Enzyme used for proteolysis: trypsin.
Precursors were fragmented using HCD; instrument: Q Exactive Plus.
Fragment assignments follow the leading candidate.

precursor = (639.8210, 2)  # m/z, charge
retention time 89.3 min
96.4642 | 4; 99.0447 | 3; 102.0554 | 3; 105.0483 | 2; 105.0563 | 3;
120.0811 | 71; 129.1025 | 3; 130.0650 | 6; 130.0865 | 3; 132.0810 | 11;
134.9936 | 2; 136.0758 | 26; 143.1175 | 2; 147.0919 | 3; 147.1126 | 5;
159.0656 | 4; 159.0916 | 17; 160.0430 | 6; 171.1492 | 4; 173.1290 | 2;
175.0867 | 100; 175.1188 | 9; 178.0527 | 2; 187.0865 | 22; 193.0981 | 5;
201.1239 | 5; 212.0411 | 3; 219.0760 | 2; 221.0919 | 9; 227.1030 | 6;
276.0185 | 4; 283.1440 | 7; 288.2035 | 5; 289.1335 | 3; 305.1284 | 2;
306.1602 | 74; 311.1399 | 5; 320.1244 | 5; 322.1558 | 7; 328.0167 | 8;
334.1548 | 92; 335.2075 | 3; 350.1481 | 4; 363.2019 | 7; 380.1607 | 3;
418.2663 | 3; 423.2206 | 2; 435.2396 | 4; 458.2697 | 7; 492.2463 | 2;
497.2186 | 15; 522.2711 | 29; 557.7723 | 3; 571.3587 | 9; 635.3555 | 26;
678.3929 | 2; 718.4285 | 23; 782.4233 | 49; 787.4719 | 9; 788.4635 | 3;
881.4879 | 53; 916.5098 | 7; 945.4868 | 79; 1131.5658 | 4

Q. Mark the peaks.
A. 175.1188: y1 +R, 288.2035: y2 +L, 435.2396: y3 +M[Oxidation], 522.2711: y4 +S, 635.3555: y5 +I, 782.4233: y6 +F, 945.4868: y7 +Y, 1131.5658: y8 +W, 334.1548: b2 +FW, 497.2186: b3 +Y, 458.2697: y4-CH4SO, 571.3587: y5-CH4SO, 718.4285: y6-CH4SO, 881.4879: y7-CH4SO, 557.7723: y8-NH3 2+, 306.1602: a2, 173.1290: IS-CO internal, 201.1239: IS internal, 283.1440: YF-CO internal, 311.1399: YF internal, 322.1558: WY-CO internal, 350.1481: WY internal, 120.0811: Imm-F, 136.0758: Imm-Y, 159.0916: Imm-W

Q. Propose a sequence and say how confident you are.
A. FWYFISM[Oxidation]LR (high)